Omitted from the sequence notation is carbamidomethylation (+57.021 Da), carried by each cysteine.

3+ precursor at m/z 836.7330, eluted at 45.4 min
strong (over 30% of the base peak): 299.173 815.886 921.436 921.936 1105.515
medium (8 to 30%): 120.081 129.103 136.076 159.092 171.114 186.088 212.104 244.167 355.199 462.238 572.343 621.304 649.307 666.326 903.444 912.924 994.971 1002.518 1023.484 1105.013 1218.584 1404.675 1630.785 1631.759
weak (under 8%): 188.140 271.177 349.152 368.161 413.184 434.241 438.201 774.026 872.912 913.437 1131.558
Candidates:
1. LGQYGFPN[Deamidated]PEWSEVSEDAKQLI: 0.70
2. LGQYGFPNPEWSEVSEDAKQLI isolated at M+1: 0.15
Species: Homo sapiens
Observed mass: 2507.177 Da
Assignments for the first candidate: 921.936 [y16^2+] | 815.886 [y14^2+] | 299.173 [b3] | 1105.515 [y19^2+] | 1630.785 [y14] | 120.081 [F immonium] | 1404.675 [y12] | 159.092 [W immonium] | 171.114 [b2] | 136.076 [Y immonium] | 912.924 [y16-H2O^2+] | 666.326 [b6] | 186.088 [int GQ] | 649.307 [b6-NH3] | 462.238 [b4] | 913.437 [y16-NH3^2+] | 368.161 [int YGF] | 434.241 [a4] | 349.152 [int GQY] | 413.184 [int PEW] | 271.177 [a3]

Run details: Species: Homo sapiens. Fragmentation type: HCD.